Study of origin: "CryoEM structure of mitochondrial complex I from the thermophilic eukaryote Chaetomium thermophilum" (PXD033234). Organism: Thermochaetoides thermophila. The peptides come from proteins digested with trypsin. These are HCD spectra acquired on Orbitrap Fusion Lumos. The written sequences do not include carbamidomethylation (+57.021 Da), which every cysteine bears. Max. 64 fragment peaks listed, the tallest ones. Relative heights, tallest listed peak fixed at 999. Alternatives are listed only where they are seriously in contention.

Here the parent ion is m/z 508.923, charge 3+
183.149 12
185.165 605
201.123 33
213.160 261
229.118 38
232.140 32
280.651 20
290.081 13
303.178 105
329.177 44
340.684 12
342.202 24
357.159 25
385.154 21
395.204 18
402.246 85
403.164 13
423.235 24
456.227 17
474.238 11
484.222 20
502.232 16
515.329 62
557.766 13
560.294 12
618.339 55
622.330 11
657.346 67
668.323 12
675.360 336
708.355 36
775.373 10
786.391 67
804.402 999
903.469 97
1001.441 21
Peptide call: DQDRIFQNLYGR
Est. probability: 90%
Next best: none
Mods: none
Elemental formula: C66H101N21O21
Theoretical neutral mass: 1523.7481 Da
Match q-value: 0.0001
Residues the ladder does not order: D1-F6, N8-L9, G11-R12
Marked peaks: 232.140 (y2), 395.204 (y3), 622.330 (y5), 775.373 (b6)
Likely also present: TVKTDYPLIDNDPHFTR, charge 4, m/z 508.76; its peaks: 201.123 (b2), 423.235 (y3), 560.294 (y4), 657.346 (y5), 708.355 (b6), 1001.441 (y8)